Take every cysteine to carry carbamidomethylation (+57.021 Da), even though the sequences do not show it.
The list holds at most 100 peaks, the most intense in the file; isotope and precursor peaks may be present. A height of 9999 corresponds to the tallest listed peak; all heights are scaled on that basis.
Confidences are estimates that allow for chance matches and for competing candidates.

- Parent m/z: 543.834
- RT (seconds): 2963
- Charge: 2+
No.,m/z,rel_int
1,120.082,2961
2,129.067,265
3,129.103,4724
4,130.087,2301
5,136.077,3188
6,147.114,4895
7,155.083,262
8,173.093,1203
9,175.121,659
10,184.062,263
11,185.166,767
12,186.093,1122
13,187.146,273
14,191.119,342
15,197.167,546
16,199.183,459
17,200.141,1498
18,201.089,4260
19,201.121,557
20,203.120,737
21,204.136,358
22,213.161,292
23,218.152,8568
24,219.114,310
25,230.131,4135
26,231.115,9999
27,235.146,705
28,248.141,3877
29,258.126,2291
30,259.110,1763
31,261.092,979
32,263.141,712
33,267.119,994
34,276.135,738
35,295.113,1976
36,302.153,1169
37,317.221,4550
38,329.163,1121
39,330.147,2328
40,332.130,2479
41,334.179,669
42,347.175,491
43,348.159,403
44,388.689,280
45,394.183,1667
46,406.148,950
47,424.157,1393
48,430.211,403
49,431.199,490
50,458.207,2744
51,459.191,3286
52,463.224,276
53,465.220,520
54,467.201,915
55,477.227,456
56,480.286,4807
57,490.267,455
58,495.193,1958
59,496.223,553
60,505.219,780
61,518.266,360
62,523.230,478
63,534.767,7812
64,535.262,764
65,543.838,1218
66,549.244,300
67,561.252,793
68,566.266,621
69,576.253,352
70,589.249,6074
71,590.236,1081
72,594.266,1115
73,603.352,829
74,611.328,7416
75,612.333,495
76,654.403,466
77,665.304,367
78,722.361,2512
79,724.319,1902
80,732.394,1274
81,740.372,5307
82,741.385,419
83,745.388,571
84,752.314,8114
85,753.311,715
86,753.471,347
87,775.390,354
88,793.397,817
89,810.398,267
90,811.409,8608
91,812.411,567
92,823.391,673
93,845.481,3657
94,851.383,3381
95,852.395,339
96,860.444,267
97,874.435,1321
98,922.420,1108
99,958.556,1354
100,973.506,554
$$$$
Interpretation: KIIELSIDR
Chance of being right: 0.90
Alternative assignments: none in contention
PTMs: none
Chemical formula: C48H87N13O15
Share of listed intensity explained: 5%
Neutral mass: 1085.653 Da
Residues the ladder does not order: K1-I2, S6-D8
Explained peaks:
ion	m/z
y1	175.12
y4	490.27
precursor^2	543.84
y5	603.35
y6	732.39
y7	845.48
Likely also present: QFAEMYVAK, charge 2, m/z 543.77; its peaks: y1 147.11, y2 218.15, b2 276.14, y3 317.22, b3 347.18, y4 480.29, y5 611.33, y6 740.37, y7 811.41

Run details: Enzyme: trypsin. Measured on Orbitrap Fusion Lumos (HCD).